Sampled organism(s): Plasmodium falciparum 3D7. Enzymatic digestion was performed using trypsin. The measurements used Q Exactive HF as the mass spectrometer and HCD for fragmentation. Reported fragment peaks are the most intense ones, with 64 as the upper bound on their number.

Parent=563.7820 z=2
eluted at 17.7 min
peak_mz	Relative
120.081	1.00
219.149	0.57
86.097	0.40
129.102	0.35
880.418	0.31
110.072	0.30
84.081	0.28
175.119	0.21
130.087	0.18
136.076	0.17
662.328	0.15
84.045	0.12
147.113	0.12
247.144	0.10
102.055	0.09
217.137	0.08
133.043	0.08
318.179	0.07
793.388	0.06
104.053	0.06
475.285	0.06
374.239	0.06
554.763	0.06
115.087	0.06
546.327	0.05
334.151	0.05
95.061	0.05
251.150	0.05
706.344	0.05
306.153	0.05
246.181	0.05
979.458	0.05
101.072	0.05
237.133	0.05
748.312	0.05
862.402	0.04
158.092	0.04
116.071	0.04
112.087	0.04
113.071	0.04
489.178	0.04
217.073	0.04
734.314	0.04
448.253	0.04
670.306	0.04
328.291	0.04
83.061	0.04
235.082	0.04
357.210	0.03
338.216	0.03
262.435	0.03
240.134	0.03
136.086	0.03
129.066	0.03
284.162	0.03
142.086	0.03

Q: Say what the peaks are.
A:
- 84.081: imm. K-NH3
- 86.097: imm. L/I
- 120.081: imm. F
- 129.102: y(1)-H2O
- 130.087: y(1)-NH3
- 133.043: imm. C(cam)
- 147.113: y(1)
- 219.149: a(2)
- 247.144: b(2)
- 357.210: y(3)-NH3
- 374.239: y(3)
- 475.285: y(4)
- 546.327: y(5)
- 793.388: y(7)
- 862.402: y(8)-H2O
- 880.418: y(8)

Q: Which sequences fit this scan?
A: FVSSC[Carbamidomethyl]ATNLK 0.99

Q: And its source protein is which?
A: Myosin-A (MyoA, Q8IDR3), residues 556 to 565.

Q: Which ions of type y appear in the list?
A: y1, y3, y4, y5, y7 and y8.

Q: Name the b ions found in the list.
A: b2.